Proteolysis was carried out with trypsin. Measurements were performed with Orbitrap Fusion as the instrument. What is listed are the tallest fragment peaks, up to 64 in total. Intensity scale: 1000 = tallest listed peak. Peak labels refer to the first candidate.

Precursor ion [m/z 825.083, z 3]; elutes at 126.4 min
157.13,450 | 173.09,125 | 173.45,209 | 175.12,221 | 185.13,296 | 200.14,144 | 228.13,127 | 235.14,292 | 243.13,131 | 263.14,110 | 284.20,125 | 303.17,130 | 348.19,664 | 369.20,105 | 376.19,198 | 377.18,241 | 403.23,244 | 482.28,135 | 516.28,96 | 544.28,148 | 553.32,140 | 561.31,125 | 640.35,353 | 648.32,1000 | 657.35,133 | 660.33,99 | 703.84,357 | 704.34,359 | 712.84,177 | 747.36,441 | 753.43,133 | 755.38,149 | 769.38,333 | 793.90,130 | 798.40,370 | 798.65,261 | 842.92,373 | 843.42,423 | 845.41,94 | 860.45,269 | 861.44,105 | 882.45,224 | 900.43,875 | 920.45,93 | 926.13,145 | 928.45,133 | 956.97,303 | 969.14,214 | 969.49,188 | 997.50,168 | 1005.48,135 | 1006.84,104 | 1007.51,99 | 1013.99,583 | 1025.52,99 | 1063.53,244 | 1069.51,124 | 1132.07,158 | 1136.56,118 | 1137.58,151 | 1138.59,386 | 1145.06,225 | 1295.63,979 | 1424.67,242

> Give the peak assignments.
157.13 (a2), 175.12 (y1), 185.13 (b2), 200.14 (NI-CO internal), 228.13 (NI internal), 235.14 (YV-CO internal), 243.13 (LE internal), 263.14 (YV internal), 348.19 (b3), 376.19 (IDF internal), 377.18 (YVN internal), 403.23 (y3), 544.28 (b5-NH3), 561.31 (b5), 648.32 (y12^2), 660.33 (y6), 703.84 (y13-H2O^2), 704.34 (y13-H2O^2+i), 712.84 (y13^2), 747.36 (y7), 769.38 (y14^2), 798.40 (b14-H2O^2), 842.92 (y15^2), 843.42 (y8-NH3), 860.45 (y8), 900.43 (y16^2), 956.97 (y17^2), 969.49 (b18-H2O^2), 997.50 (y9), 1005.48 (y18-NH3^2), 1013.99 (y18^2), 1063.53 (y19^2), 1136.56 (y20-NH3^2), 1145.06 (y20^2), 1295.63 (y12), 1424.67 (y13)

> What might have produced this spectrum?
AIYVNIDFLEPNSHISAADLDR, confident, 99%